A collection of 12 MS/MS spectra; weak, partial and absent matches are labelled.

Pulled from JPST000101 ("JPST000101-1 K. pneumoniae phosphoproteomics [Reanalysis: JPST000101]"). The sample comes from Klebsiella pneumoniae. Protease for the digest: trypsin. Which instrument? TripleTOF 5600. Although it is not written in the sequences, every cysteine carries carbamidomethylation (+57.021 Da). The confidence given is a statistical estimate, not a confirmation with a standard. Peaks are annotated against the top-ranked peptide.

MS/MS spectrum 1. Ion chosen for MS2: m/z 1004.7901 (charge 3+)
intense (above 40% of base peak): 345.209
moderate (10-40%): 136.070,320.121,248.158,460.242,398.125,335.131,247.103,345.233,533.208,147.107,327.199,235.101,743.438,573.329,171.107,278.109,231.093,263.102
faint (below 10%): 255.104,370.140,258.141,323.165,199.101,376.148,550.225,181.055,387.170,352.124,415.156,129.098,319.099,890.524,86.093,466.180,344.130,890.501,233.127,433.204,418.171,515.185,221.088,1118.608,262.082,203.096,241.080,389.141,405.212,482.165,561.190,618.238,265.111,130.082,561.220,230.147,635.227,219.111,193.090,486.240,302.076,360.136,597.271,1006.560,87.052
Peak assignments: 230.147 y2-H2O; 248.158 y2; 327.199 y3-H2O; 345.209 y3; 398.125 b5-NH3; 415.156 b5; 460.242 y4; 561.190 b6-NH3; 573.329 y5; 743.438 y7; 890.501 y8; 1118.608 y10
Sequences that fit:
#1 AGDGNYGYNAATEEYGNM(+15.99)IDFGILDPTK (prob. 0.90)

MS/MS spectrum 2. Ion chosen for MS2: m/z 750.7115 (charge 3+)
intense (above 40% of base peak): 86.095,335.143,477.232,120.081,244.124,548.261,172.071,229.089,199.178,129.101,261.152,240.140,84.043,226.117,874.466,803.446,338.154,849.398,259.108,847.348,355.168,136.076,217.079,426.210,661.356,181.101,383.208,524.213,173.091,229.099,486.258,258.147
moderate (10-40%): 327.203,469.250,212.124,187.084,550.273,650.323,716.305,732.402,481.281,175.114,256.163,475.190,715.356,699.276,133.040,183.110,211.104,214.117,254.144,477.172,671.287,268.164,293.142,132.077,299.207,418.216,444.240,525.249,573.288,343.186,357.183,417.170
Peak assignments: 84.043 imm. E-H2O; 86.095 imm. L/I; 120.081 imm. F; 129.101 y1-H2O; 172.071 b2; 214.117 GGV internal; 229.089 b3; 261.152 y2; 327.203 AAAL internal; 477.232 y4; 548.261 y5; 661.356 y6; 715.356 y7-NH3; 716.305 b8-NH3; 732.402 y7; 847.348 b9-NH3; 874.466 y9
Sequences that fit:
#1 NGGVNSGFMIAQVTAAALASENK (prob. 0.90)

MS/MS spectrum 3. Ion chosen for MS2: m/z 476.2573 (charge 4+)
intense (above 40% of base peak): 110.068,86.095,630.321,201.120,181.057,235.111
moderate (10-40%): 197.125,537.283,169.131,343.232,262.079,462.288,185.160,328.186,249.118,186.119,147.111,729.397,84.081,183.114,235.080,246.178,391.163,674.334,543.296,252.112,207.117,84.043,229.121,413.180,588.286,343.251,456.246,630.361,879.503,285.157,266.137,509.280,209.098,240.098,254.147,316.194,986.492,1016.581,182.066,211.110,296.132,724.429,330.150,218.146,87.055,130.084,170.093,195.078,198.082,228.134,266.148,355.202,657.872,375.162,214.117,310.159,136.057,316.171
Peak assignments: 84.081 imm. K-NH3; 86.095 imm. L/I; 87.055 a1; 130.084 y1-NH3; 147.111 y1; 246.178 y2; 343.232 y3; 588.286 b5; 657.872 y12^2; 879.503 y8; 1016.581 y9
Sequences that fit:
#1 NM(+15.99)INVALNHGTLQHPVK (prob. 0.90)

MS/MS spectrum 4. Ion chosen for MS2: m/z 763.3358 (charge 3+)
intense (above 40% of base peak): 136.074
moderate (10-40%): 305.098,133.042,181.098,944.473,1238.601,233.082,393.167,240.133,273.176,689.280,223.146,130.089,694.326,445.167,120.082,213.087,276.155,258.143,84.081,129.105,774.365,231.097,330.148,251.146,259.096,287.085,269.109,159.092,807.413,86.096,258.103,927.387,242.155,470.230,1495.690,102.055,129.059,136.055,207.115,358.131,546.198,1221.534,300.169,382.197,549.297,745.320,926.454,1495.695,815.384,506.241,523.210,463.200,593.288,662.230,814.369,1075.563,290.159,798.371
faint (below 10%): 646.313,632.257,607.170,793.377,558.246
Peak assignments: 84.081 imm. K-NH3; 86.096 imm. L/I; 102.055 imm. E; 130.089 y1-NH3; 133.042 imm. C(cam); 136.074 imm. Y; 213.087 b2; 258.143 y2-H2O; 276.155 y2; 506.241 y4; 593.288 y5; 662.230 b6-H2O; 694.326 y6; 807.413 y7; 926.454 y8-H2O; 944.473 y8; 1221.534 y10-NH3; 1495.690 y13
Sequences that fit:
#1 (-17.03)-QTYCGSIGAEYMHITSTEEK (prob. 0.90)

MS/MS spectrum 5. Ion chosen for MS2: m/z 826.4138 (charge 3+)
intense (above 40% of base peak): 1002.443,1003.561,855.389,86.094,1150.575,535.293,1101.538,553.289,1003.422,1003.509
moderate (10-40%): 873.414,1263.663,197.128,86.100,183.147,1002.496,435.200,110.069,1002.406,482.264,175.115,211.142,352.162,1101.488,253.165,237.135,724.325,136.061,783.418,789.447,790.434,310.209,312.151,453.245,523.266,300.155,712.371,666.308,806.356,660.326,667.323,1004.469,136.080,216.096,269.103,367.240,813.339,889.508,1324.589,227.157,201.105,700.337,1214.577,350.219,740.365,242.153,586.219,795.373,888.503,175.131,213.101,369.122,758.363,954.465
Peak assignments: 86.094 imm. L/I; 110.069 imm. H; 197.128 a2; 310.209 a3; 352.162 HVD internal; 535.293 b5-H2O; 553.289 b5; 795.373 y13^2; 888.503 b8; 889.508 b8 isotope; 954.465 y16-NH3^2; 1002.443 y8; 1003.509 b9; 1004.469 y17-H2O^2; 1101.488 y9; 1150.575 b10; 1214.577 y10; 1263.663 b11
Sequences that fit:
#1 (-17.03)-QLINTVHVDM(+15.99)LIVPLRDEEDE (prob. 0.90)

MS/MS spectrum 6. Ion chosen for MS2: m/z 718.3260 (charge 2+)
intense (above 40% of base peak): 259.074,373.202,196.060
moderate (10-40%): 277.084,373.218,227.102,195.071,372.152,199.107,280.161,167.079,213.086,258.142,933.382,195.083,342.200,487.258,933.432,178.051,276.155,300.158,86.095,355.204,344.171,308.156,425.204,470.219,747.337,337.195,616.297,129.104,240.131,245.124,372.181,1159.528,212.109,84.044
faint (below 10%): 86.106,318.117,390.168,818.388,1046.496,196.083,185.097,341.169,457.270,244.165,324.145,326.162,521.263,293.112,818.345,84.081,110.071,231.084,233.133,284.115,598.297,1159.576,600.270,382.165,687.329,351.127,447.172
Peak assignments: 84.044 imm. E-H2O; 84.081 imm. K-NH3; 86.095 imm. L/I; 129.104 y1-H2O; 213.086 b2-CH4SO; 258.142 y2-H2O; 259.074 b2-H2O; 276.155 y2; 277.084 b2; 300.158 LDA internal; 355.204 y3-H2O; 372.152 b3-H2O; 373.202 y3; 390.168 b3; 470.219 y4-NH3; 487.258 y4; 600.270 b5-H2O; 616.297 y5; 747.337 y6; 933.382 y8; 1046.496 y9; 1159.576 y10
Sequences that fit:
#1 EM(+15.99)LLDAMENPEK (prob. 0.99)

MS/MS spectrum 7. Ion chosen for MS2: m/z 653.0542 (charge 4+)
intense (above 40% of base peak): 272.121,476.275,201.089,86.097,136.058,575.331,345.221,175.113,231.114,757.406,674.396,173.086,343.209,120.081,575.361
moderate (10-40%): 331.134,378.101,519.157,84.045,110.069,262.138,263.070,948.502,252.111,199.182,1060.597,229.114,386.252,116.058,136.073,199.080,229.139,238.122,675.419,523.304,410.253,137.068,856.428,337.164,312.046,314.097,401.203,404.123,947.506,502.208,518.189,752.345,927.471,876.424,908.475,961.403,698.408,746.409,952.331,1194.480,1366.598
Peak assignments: 84.045 imm. E-H2O; 86.097 imm. L/I; 201.089 b2; 272.121 b3; 345.221 y3; 401.203 SDVV internal; 404.123 CDQ internal; 575.331 y5; 674.396 y6; 947.506 y9; 1060.597 y10
Sequences that fit:
#1 AEAVCDQDAM(+15.99)DDVILASDVVMVAR (prob. 0.90)

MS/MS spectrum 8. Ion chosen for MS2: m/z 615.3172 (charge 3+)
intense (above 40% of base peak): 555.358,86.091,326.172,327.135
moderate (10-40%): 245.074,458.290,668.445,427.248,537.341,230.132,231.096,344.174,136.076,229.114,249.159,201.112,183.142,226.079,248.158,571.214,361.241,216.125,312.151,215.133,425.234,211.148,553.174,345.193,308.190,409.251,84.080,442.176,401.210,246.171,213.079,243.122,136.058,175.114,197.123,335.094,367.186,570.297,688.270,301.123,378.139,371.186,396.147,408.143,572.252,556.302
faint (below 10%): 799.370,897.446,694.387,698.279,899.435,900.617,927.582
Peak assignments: 84.080 imm. K-NH3; 136.076 imm. Y; 226.079 b2; 248.158 y2; 327.135 b3; 361.241 y3; 458.290 y4; 537.341 y5-H2O; 553.174 b5-H2O; 555.358 y5; 668.445 y6
Sequences that fit:
#1 (-17.03)-QNTDEYIDTILPPLTK (prob. 0.90)

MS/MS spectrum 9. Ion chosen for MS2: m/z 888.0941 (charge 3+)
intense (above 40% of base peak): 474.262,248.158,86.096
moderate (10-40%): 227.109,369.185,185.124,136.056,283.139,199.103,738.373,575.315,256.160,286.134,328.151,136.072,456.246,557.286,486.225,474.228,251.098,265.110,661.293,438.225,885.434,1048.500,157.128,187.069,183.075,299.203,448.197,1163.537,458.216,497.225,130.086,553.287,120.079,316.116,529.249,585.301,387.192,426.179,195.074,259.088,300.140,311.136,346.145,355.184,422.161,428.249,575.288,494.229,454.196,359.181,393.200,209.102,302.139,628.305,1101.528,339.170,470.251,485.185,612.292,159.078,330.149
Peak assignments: 86.096 imm. L/I; 120.079 imm. F; 130.086 y1-NH3; 248.158 y2; 316.116 EEG internal; 328.151 TPE internal; 387.192 TGLD internal; 428.249 a5; 456.246 b5; 474.262 y4; 557.286 y5-H2O; 575.315 y5; 738.373 y6; 885.434 y7; 1048.500 y8; 1163.537 y9
Sequences that fit:
#1 ALAAEEGVVAMGETGLDYFYTPETK (prob. 0.90)

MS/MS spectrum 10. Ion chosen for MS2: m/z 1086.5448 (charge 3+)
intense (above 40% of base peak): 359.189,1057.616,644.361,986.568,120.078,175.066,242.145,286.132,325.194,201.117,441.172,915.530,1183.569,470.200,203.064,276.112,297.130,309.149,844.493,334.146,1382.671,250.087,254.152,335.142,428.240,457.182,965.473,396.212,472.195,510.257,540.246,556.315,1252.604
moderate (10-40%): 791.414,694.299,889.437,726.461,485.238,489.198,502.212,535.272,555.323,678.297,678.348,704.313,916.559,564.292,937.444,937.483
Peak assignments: 120.078 imm. F; 203.064 b2; 556.315 y5-NH3; 644.361 y6; 844.493 y8; 915.530 y9; 986.568 y10; 1057.616 y11
Sequences that fit:
#1 DSSQPAGTVHDMGVFASLDDAVAAATVAQQGLK (prob. 0.60)
#2 another sequence or form (prob. 0.40)

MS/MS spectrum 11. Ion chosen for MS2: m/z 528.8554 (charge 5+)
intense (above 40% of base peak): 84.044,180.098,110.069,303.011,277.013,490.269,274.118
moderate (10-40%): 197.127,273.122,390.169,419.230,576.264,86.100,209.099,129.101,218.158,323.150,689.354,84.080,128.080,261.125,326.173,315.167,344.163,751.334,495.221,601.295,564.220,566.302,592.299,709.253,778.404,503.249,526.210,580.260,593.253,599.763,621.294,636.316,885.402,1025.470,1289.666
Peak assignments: 84.044 imm. E-H2O; 84.080 imm. K-NH3; 110.069 imm. H; 129.101 y1-H2O; 197.127 b2-CH4SO; 261.125 b2; 315.167 y3-NH3; 326.173 b3-CH4SO; 390.169 b3; 419.230 y4; 490.269 y5; 503.249 b4; 601.295 y6-NH3; 689.354 y7; 1025.470 y20-NH3^2
Sequences that fit:
#1 LM(+15.99)EIAQQQHAQQQAGSADAQASNAK (prob. 0.90)

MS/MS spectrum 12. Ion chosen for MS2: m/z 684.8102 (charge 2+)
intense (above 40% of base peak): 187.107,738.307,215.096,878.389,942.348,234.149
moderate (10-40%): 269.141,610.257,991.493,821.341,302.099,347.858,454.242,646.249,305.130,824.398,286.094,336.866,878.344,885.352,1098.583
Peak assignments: 187.107 a2; 234.149 y2; 610.257 y5; 738.307 y7; 885.352 y8; 942.348 y9
Sequences that fit:
#1 DVVIGM(+15.99)GACTDSK (prob. 0.90)